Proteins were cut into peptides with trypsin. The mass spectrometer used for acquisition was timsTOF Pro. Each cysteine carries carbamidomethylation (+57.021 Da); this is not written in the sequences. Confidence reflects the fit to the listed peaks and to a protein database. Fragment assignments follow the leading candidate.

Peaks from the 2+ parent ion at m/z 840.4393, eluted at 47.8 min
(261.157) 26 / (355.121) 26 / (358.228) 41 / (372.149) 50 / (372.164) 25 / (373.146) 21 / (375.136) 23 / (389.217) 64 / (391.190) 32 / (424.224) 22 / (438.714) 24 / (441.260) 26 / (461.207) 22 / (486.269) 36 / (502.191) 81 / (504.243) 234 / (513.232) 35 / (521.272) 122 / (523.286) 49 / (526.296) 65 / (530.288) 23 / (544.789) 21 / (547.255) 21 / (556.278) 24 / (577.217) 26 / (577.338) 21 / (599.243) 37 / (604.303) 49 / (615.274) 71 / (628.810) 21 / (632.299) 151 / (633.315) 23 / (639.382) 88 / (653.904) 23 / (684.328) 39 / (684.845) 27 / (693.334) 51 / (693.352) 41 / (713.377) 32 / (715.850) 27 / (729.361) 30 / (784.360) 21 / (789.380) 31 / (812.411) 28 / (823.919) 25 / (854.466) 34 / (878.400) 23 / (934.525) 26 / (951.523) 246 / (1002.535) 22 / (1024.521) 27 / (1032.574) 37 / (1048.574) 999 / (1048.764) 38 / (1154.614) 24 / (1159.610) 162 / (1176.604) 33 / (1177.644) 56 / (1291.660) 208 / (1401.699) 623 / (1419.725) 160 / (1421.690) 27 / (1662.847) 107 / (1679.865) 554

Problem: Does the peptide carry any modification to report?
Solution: No.

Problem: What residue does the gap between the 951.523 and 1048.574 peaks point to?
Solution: The observed gap, 97.051, agrees with the residue mass of proline (P), 97.053.

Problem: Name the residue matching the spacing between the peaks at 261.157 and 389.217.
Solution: The residue mass of glutamine (Q) is 128.059, which matches the gap of 128.060.

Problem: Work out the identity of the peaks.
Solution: 526.296 is y4; 639.382 is y5; 854.466 is y7; 951.523 is y8; 1048.574 is y9; 1291.660 is y11; 1419.725 is y12; 261.157 is b2; 389.217 is b3; 504.243 is b4; 632.299 is b5; 729.361 is b6; 1159.610 is y10-NH3; 1401.699 is y12-H2O; 615.274 is b5-NH3; 604.303 is a5; 1679.865 is p; 372.149 is int. QDQ; 523.286 is int. PPSQL

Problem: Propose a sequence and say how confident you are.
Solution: FLQDQPPSQLEHLK
Est. probability: 0.99

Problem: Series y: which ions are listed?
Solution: y4, y5, y7, y8, y9, y11 and y12.

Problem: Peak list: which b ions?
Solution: b2, b3, b4, b5 and b6.

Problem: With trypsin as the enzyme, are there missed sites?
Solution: The peptide contains none.

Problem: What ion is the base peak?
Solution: The ion y9 accounts for m/z 1048.574: the last 9 residues (PPSQLEHLK), charge 1+.